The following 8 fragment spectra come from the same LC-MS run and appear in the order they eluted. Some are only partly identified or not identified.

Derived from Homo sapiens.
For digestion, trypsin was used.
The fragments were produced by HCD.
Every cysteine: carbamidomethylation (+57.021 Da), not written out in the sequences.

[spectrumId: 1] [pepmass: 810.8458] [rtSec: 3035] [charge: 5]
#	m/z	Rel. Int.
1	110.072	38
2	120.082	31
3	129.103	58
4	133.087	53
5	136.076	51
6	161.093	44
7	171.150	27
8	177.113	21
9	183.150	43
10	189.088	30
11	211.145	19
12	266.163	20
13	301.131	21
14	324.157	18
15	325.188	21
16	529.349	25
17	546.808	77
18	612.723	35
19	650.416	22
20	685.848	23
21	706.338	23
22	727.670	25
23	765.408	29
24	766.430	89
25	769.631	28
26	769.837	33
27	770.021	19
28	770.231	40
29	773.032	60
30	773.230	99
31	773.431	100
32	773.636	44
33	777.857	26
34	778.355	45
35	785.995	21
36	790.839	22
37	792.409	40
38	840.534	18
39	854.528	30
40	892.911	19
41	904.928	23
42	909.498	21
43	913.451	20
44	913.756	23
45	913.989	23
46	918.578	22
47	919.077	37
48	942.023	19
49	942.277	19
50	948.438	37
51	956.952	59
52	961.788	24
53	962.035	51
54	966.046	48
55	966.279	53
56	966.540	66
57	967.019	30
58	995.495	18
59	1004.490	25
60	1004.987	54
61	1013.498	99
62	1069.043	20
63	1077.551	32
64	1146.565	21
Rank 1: TSPLNFKKRLFLLTVHKLSYYEYDFERGRRGSK as its M+1 isotope (tentative)
Matched peaks: 546.808: y9++, 685.848: y11++, 913.451: y14++, 956.952: y15++, 1013.498: y16++, 1077.551: y17++, 773.032: y31^5, 189.088: b2, 129.103: y1-H2O, 904.928: y14-NH3++, 948.438: y15-NH3++, 1004.490: y16-H2O++, 1004.987: y16-NH3++, 1069.043: y17-NH3++, 161.093: a2, 325.188: PLN internal, 110.072: imm(H), 120.082: imm(F), 136.076: imm(Y), 773.230: y31^5 13C, 773.431: y31^5 13C2, 773.636: y31^5 13C3

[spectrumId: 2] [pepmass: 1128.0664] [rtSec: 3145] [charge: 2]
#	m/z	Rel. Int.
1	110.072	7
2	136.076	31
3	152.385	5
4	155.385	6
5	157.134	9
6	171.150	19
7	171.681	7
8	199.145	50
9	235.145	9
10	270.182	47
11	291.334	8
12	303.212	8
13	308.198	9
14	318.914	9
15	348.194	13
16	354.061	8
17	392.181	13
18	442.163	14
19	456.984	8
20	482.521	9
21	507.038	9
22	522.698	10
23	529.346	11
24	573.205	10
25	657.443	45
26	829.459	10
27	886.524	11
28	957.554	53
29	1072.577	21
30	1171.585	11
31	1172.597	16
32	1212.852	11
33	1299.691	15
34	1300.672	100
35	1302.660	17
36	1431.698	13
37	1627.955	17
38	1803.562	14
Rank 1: VVALYDYMPMN[Deamidated]ANDLQLRK (confident)
Chemical formula: C100H159N25O30S2
Matched intensity: 65%
Matched peaks: 303.212: y2, 657.443: y5, 886.524: y7, 957.554: y8, 1072.577: y9, 1300.672: y11, 1431.698: y12, 199.145: b2, 270.182: b3, 171.150: a2, 348.194: ALY internal, 392.181: LYD internal, 442.163: YDY internal, 573.205: YDYM internal, 136.076: imm(Y)

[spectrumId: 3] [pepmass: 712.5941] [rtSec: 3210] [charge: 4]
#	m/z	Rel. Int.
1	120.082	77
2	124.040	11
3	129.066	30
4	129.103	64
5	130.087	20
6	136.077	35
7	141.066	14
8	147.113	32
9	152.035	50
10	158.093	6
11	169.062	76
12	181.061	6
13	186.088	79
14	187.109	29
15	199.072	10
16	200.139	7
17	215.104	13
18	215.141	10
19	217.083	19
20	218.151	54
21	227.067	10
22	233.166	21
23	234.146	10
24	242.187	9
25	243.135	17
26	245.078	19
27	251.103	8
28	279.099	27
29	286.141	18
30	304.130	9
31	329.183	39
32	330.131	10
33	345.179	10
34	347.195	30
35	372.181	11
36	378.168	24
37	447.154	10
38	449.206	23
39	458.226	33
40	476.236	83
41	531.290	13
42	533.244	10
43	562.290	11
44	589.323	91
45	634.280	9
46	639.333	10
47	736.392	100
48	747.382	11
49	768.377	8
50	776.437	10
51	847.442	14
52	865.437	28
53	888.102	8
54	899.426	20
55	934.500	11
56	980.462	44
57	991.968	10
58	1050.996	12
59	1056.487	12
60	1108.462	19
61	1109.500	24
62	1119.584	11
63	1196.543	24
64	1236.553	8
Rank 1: GQYDVAIKMIKEGSMSEDEFIEEAK (confident)
Chemical formula: C123H195N29O44S2
Matched intensity: 81%
Matched peaks: 147.113: y1, 218.151: y2, 347.195: y3, 476.236: y4, 589.323: y5, 736.392: y6, 865.437: y7, 980.462: y8, 1109.500: y9, 1196.543: y10, 1050.996: y18++, 888.102: y23+++, 186.088: b2, 634.280: b6, 747.382: b7, 1119.584: b10, 991.968: b18++, 1056.487: b19++, 129.103: y1-H2O, 130.087: y1-NH3, 200.139: y2-H2O, 329.183: y3-H2O, 458.226: y4-H2O, 169.062: b2-NH3, 447.154: b4-NH3, 158.093: a2, 187.109: DV-CO internal, 199.072: SE-H2O internal, 215.104: DV internal, 215.141: IE-CO internal, 217.083: SE internal, 227.067: ED-H2O internal, 242.187: IK internal, 243.135: IE internal, 245.078: ED internal, 251.103: YD-CO internal, 279.099: YD internal, 286.141: DVA internal, 330.131: EEA internal, 372.181: IEE internal, 378.168: YDV internal, 449.206: YDVA internal, 120.082: imm(F), 136.077: imm(Y)

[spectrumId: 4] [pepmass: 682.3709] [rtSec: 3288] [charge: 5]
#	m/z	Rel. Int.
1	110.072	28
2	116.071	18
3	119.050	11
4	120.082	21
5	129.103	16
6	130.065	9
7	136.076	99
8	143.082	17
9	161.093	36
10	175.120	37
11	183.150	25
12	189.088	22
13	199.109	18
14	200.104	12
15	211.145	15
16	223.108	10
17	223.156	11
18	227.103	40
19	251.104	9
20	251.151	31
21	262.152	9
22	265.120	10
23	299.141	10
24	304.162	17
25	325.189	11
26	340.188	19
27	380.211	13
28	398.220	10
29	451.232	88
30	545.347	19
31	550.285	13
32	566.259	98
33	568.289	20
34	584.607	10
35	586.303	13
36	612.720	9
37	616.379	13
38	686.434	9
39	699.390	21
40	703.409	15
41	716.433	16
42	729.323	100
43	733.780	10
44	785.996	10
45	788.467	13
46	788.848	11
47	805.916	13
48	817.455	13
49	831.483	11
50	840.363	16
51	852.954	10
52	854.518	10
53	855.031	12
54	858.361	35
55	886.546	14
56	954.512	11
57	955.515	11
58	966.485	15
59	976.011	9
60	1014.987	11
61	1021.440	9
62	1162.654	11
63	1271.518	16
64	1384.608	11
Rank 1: TSPLNFKKRLFLLTVHKLSYYEYDFER (fairly confident)
Chemical formula: C162H243N39O42
Matched intensity: 54%
Matched peaks: 175.120: y1, 304.162: y2, 451.232: y3, 566.259: y4, 729.323: y5, 858.361: y6, 1021.440: y7, 1271.518: y9, 1384.608: y10, 189.088: b2, 840.363: y6-H2O, 161.093: a2, 183.150: PL-CO internal, 211.145: PL internal, 223.108: SY-CO internal, 251.104: SY internal, 325.189: PLN internal, 110.072: imm(H), 120.082: imm(F), 136.076: imm(Y)

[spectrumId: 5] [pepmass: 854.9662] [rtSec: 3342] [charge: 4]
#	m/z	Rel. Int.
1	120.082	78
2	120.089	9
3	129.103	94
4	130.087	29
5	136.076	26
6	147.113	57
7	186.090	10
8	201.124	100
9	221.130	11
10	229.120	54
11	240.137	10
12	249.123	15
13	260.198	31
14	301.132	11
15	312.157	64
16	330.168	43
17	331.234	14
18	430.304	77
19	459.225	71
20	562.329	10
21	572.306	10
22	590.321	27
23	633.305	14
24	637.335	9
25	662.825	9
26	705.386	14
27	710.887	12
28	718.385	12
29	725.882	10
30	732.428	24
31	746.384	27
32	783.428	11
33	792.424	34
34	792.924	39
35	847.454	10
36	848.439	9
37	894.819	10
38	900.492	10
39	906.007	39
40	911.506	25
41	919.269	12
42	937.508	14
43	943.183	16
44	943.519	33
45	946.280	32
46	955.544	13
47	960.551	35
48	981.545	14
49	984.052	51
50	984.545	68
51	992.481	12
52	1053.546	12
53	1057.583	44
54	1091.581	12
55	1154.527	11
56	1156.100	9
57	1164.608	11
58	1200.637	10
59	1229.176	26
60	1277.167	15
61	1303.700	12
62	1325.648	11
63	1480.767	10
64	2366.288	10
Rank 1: DLTFLKELGTGQFGVVKYGKWRGQYDVAIK (confident)
Chemical formula: C160H246N40O43
Matched intensity: 80%
Matched peaks: 147.113: y1, 260.198: y2, 331.234: y3, 430.304: y4, 710.887: y12++, 792.424: y13++, 906.007: y15++, 955.544: y16++, 984.052: y17++, 1057.583: y18++, 705.386: y18+++, 1200.637: y21++, 1229.176: y22++, 900.492: y24+++, 943.183: y25+++, 229.120: b2, 330.168: b3, 590.321: b5, 847.454: b7, 960.551: b8, 1303.700: b12, 725.882: b13++, 1091.581: b20++, 129.103: y1-H2O, 130.087: y1-NH3, 783.428: y13-H2O++, 1277.167: y23-NH3++, 312.157: b3-H2O, 459.225: b4-H2O, 572.306: b5-H2O, 943.519: b8-NH3, 201.124: a2, 562.329: a5, 186.090: GQ internal, 221.130: TF-CO internal, 249.123: TF internal, 120.082: imm(F), 136.076: imm(Y), 792.924: y13++ 13C, 984.545: y17++ 13C

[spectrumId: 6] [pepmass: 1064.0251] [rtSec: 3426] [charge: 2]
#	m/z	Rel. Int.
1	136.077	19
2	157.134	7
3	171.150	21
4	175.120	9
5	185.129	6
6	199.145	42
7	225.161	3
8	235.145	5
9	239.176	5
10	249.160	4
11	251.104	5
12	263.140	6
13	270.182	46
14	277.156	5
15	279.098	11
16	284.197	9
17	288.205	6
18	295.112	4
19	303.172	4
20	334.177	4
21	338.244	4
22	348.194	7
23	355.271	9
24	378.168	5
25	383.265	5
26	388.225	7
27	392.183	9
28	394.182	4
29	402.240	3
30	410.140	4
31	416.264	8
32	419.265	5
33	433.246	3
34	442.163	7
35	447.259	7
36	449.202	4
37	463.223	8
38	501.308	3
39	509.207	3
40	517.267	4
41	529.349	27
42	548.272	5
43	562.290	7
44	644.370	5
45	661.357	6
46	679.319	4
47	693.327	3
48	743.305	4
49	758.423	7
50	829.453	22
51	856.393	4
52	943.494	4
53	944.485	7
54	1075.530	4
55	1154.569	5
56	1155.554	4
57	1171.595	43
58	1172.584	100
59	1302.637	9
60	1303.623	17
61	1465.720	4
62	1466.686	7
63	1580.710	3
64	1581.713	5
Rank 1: VVALYDYMPMN[Deamidated]ANDLQLR (fairly confident)
Chemical formula: C94H147N23O29S2
Matched intensity: 74%
Matched peaks: 175.120: y1, 288.205: y2, 416.264: y3, 529.349: y4, 644.370: y5, 758.423: y6, 829.453: y7, 944.485: y8, 1075.530: y9, 1172.584: y10, 1303.623: y11, 1466.686: y12, 1581.713: y13, 199.145: b2, 270.182: b3, 383.265: b4, 661.357: b6, 1154.569: y10-H2O, 1155.554: y10-NH3, 171.150: a2, 355.271: a4, 157.134: AL-CO internal, 185.129: AL internal, 249.160: LY-CO internal, 251.104: YD-CO internal, 277.156: LY internal, 279.098: YD internal, 284.197: VAL internal, 295.112: YM internal, 348.194: ALY internal, 392.183: LYD internal, 410.140: DYM internal, 442.163: YDY internal, 447.259: VALY internal, 463.223: ALYD internal, 136.077: imm(Y)

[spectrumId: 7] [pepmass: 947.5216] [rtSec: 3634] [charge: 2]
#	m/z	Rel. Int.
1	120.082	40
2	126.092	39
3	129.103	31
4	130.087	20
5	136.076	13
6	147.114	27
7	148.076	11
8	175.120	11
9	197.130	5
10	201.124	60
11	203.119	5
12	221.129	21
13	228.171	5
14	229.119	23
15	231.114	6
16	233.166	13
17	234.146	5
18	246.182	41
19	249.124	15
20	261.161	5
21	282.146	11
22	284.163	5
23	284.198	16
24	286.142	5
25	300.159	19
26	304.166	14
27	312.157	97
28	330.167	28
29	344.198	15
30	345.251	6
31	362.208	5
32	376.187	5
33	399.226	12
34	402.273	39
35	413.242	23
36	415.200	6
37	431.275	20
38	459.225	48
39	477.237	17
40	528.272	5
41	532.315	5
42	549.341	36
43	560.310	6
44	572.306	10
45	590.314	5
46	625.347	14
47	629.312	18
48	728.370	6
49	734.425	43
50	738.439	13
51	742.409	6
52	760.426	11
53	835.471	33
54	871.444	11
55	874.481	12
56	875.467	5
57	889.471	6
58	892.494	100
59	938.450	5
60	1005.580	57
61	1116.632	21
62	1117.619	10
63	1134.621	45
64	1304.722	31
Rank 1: DLTFLK[Acetyl]ELGTGQFGVVK (confident)
Chemical formula: C88H140N20O26
Matched intensity: 82%
Matched peaks: 147.114: y1, 246.182: y2, 345.251: y3, 402.273: y4, 549.341: y5, 734.425: y7, 835.471: y8, 892.494: y9, 1005.580: y10, 1134.621: y11, 1304.722: y12, 229.119: b2, 330.167: b3, 477.237: b4, 760.426: b6, 889.471: b7, 129.103: y1-H2O, 130.087: y1-NH3, 228.171: y2-H2O, 532.315: y5-NH3, 875.467: y9-NH3, 312.157: b3-H2O, 459.225: b4-H2O, 572.306: b5-H2O, 201.124: a2, 221.129: TF-CO internal, 231.114: TF-H2O internal, 233.166: FL-CO internal, 249.124: TF internal, 261.161: FL internal, 282.146: K[Acetyl]E-H2O internal, 284.198: LK[Acetyl] internal, 300.159: K[Acetyl]E internal, 304.166: FGV internal, 344.198: LTF-H2O internal, 362.208: LTF internal, 413.242: LK[Acetyl]E internal, 560.310: FLK[Acetyl]E internal, 120.082: imm(F), 126.092: imm(K(ac)-NH3)

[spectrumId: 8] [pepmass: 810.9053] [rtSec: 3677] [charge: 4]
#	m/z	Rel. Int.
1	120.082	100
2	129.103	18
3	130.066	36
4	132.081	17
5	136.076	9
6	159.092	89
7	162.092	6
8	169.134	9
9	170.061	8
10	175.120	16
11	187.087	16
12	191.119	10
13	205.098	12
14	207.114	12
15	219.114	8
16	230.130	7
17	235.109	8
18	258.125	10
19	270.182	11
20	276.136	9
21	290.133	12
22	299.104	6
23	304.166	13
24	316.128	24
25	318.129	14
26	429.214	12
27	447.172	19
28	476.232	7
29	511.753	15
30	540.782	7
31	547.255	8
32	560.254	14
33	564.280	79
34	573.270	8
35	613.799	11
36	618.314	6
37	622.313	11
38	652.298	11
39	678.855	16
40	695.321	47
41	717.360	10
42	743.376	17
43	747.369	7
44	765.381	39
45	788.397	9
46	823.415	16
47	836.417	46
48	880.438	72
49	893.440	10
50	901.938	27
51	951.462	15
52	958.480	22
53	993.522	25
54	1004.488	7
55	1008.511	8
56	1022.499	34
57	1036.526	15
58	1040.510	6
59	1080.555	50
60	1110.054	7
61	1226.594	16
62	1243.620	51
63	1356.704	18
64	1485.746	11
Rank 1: FSSKSDIWAFGVLMWEIYSLGKMPYER (confident)
Chemical formula: C153H222N34O40S2
Matched intensity: 87%
Matched peaks: 175.120: y1, 304.166: y2, 564.280: y4, 695.321: y5, 823.415: y6, 880.438: y7, 993.522: y8, 1080.555: y9, 540.782: y9++, 1243.620: y10, 622.313: y10++, 1356.704: y11, 678.855: y11++, 1485.746: y12, 743.376: y12++, 836.417: y13++, 901.938: y14++, 958.480: y15++, 1036.526: y17++, 1110.054: y18++, 235.109: b2, 652.298: b6, 765.381: b7, 951.462: b8, 476.232: b8++, 1022.499: b9, 511.753: b9++, 1226.594: b11, 613.799: b11++, 547.255: y4-NH3, 747.369: b7-H2O, 1004.488: b9-H2O, 207.114: a2, 191.119: AF-CO internal, 205.098: FG internal, 219.114: AF internal, 230.130: WA-CO internal, 258.125: WA internal, 270.182: GVL internal, 276.136: AFG internal, 290.133: MW-CO internal, 316.128: WE internal, 318.129: MW internal, 429.214: WEI internal, 447.172: MWE internal, 560.254: LMWE internal, 120.082: imm(F), 136.076: imm(Y), 159.092: imm(W)